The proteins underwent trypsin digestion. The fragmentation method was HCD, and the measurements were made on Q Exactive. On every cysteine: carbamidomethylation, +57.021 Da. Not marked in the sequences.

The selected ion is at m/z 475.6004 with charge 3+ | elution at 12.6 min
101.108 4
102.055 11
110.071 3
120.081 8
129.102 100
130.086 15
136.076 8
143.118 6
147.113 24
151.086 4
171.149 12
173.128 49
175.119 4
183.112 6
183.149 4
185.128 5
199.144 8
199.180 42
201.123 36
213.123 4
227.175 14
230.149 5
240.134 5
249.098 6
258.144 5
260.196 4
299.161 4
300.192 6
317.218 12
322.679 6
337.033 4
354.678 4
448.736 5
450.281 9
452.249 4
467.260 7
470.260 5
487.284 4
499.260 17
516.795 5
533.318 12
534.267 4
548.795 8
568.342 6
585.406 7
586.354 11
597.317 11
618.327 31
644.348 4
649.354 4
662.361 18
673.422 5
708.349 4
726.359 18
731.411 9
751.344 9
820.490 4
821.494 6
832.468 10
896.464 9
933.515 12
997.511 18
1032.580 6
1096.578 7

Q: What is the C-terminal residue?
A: Lysine, written K.

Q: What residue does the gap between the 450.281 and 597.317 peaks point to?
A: The gap amounts to 147.036; the matching residue is methionine (M) with oxidation at residue mass 147.035.

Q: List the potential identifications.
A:
- KTVVTGIEM[+15.9949]FRK [0.99]

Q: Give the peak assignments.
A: 101.108 a1 | 102.055 imm. E | 120.081 imm. F | 129.102 y1-H2O | 130.086 y1-NH3 | 147.113 y1 | 213.123 b2-NH3 | 230.149 b2 | 240.134 int(VTG-H2O) | 258.144 int(VTG) | 299.161 y4++ | 300.192 int(TVV) | 354.678 y5-H2O++ | 448.736 y7++ | 450.281 y3 | 467.260 y8-CH4SO++ | 499.260 y8++ | 516.795 y9-CH4SO++ | 533.318 y4-CH4SO | 548.795 y9++ | 568.342 b6-H2O | 586.354 b6 | 597.317 y4 | 662.361 y5-CH4SO | 708.349 y5-H2O | 726.359 y5 | 832.468 y7-CH4SO | 896.464 y7 | 933.515 y8-CH4SO | 997.511 y8 | 1032.580 y9-CH4SO | 1096.578 y9

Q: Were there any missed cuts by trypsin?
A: missed=2; after K1 and R11.

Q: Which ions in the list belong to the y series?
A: y1, y3, y4, y5, y7, y8 and y9.

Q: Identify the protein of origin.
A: Elongation factor Tu (tuf, A3DJ00, Acetivibrio thermocellus), residues 259 to 270; number of other genes with the same peptide: 1.

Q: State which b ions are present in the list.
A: b2 and b6.